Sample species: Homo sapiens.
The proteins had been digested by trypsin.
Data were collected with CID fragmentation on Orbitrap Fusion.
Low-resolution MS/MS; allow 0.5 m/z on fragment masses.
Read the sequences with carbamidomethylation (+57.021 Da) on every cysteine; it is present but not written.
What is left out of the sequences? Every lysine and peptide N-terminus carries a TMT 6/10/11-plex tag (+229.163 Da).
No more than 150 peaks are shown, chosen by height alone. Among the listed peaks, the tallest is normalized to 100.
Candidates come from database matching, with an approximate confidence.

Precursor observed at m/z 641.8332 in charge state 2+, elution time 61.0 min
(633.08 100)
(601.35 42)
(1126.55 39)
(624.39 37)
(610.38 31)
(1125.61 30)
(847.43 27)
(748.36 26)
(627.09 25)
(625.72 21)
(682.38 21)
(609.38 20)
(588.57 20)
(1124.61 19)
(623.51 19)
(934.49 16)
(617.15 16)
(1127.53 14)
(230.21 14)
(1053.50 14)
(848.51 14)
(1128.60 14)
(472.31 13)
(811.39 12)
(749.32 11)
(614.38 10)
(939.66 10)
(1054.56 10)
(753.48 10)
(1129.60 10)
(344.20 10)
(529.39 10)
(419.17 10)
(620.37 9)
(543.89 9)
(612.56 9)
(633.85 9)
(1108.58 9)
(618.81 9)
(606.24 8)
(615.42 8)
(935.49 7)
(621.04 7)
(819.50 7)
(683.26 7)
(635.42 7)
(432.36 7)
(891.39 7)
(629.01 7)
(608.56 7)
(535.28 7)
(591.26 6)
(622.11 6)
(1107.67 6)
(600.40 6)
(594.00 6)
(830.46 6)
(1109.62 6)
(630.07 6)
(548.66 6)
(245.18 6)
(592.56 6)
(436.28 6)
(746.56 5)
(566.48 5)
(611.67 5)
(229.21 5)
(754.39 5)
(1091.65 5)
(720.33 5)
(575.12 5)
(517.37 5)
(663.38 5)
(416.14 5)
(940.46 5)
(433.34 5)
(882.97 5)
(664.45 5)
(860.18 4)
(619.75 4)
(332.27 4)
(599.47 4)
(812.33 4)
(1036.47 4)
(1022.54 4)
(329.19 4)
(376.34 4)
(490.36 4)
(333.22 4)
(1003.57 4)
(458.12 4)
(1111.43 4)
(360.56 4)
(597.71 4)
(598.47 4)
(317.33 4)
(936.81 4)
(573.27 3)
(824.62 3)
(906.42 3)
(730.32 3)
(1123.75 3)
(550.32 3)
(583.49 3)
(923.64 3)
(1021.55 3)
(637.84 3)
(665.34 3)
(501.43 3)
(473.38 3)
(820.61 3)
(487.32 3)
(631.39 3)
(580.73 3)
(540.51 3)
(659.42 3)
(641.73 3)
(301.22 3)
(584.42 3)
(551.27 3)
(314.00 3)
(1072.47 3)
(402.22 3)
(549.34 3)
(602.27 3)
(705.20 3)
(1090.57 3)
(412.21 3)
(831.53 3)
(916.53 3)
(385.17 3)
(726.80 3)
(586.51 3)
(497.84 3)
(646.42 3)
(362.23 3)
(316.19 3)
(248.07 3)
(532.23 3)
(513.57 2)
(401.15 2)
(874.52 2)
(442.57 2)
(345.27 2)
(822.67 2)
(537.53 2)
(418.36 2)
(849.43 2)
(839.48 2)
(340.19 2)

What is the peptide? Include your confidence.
{"NQEFVSSSR": "very strong, 99%"}

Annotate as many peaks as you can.
245.18 y2-NH3, 316.19 a1, 344.20 b1, 419.17 y4-NH3, 436.28 y4, 472.31 b2, 473.38 b2 isotope, 535.28 y5, 601.35 b3, 602.27 b3 isotope, 633.08 precursor-H2O^2+, 682.38 y6, 683.26 y6 isotope, 748.36 b4, 749.32 b4 isotope, 811.39 y7, 812.33 y7 isotope, 830.46 b5-NH3, 831.53 b5-NH3 isotope, 847.43 b5, 848.51 b5 isotope, 934.49 b6, 935.49 b6 isotope, 1021.55 b7, 1090.57 b8-H2O, 1108.58 b8, 1109.62 b8 isotope

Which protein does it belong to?
Glutamine and serine-rich protein 1 (QSER1, Q2KHR3), residues 1004 to 1012.